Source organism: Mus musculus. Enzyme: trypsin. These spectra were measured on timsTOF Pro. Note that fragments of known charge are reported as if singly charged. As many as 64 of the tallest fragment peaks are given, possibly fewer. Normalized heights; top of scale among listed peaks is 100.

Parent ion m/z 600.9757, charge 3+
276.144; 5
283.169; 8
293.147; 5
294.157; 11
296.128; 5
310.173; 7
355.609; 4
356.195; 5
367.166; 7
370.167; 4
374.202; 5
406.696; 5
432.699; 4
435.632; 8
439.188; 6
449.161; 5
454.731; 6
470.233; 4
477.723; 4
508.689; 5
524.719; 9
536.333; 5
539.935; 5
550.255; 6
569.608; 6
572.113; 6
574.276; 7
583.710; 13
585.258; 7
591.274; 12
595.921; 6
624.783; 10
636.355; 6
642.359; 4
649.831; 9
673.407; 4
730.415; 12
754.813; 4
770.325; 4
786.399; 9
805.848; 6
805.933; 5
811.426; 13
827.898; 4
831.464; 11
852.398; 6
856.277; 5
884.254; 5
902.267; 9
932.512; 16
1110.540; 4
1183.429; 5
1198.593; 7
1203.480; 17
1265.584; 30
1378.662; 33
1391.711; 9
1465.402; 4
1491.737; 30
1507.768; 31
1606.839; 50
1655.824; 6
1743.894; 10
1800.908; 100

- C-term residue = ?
  Lysine, i.e. K.

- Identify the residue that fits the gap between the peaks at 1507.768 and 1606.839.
  The interval measures 99.071 and matches valine (V), residue mass 99.068.

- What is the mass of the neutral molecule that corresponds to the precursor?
  1799.905 Da, obtained as 3 × (m/z − 1.00728).

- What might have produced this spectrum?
  GHVDSGKSTTTGHLIYK
ID confidence: firm, 99%
Also possible: none

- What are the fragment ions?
  276.14 b3-H2O; 293.15 y2-NH3; 294.16 b3; 310.17 y2; 374.20 internal-GKST; 439.19 internal-HVDS; 536.33 y4; 624.78 b13-NH3^2; 673.41 y5; 730.42 y6; 827.90 b16^2; 831.46 y7; 852.40 b9-NH3; 932.51 y8; 1110.54 b12-H2O; 1265.58 b13; 1378.66 b14; 1491.74 b15; 1507.77 y14; 1606.84 y15; 1743.89 y16; 1800.91 p

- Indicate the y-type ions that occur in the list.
  y2, y4, y5, y6, y7, y8, y14, y15 and y16.